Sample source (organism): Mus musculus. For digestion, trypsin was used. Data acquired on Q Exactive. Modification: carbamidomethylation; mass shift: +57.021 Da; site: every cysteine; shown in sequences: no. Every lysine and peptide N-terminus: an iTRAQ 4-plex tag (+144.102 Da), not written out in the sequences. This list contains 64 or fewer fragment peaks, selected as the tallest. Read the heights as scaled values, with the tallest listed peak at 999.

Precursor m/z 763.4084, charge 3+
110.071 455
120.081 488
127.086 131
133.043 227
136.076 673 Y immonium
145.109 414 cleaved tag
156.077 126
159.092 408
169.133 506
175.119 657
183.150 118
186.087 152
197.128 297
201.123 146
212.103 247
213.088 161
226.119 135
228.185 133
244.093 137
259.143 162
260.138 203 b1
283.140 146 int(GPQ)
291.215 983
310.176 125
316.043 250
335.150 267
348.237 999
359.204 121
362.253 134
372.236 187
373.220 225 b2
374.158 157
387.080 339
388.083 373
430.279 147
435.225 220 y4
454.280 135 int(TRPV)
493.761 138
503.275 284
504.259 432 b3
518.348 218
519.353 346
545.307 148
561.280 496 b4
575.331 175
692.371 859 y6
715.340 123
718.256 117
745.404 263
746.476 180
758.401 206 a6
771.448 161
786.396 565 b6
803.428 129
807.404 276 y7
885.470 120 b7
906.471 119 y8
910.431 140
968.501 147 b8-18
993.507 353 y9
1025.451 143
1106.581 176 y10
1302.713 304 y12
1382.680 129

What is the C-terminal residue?
Y (tyrosine).

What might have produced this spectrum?
DIMGPQVTPVLSVDTRPVGY
Posterior probability: 99%

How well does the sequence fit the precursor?
With a calculated m/z of 763.4074, the error comes to +1.3 ppm.

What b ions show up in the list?
b1, b2, b3, b4, b6 and b7.

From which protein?
Epididymis-specific alpha-mannosidase (Man2b2, O54782), residues 468 to 487.